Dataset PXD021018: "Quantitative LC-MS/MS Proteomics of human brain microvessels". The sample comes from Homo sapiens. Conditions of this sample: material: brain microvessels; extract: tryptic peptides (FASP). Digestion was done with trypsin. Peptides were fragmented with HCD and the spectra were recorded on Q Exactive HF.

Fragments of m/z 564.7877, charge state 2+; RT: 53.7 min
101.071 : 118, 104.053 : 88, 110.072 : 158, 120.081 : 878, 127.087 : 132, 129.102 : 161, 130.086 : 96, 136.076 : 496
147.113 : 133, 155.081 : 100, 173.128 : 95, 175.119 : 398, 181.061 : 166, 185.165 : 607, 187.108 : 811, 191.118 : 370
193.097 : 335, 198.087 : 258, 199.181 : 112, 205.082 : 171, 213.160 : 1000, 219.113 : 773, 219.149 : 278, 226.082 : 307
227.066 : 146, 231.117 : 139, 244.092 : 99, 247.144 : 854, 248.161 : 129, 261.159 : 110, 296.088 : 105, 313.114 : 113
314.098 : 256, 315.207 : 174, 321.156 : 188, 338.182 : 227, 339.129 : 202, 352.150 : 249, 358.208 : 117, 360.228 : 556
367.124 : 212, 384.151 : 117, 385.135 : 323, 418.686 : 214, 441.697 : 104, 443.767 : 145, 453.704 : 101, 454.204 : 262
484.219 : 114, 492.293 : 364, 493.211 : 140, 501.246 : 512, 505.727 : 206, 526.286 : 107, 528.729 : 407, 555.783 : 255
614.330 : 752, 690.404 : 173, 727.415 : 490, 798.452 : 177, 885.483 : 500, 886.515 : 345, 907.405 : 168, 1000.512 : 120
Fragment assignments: 175.119 y1 +R, 338.182 y2 +Y, 501.246 y3 +Y, 614.330 y4 +L, 727.415 y5 +L, 798.452 y6 +A, 885.483 y7 +S, 1000.512 y8 +D, 244.092 b2 +QD, 321.156 y2-NH3, 484.219 y3-NH3, 226.082 b2-H2O, 227.066 b2-NH3, 313.114 b3-H2O, 314.098 b3-NH3, 384.151 b4-H2O, 385.135 b4-NH3, 101.071 a1, 555.783 parent-H2O++, 136.076 Imm-Y
Possible peptides: {"QDSALLYYR": "99%"}
Elemental formula: C51H77N13O16; Monoisotopic mass: 1127.5611 Da; Error: -0.2 ppm; Share of listed intensity explained: 32%; Cleavages seen: 8 of 8; From protein: Laminin subunit alpha-5 (LAMA5, O15230); Protein positions: 3157-3165; Organism: Homo sapiens; Neutral mass: 1127.561 Da; Residues the ladder does not order: none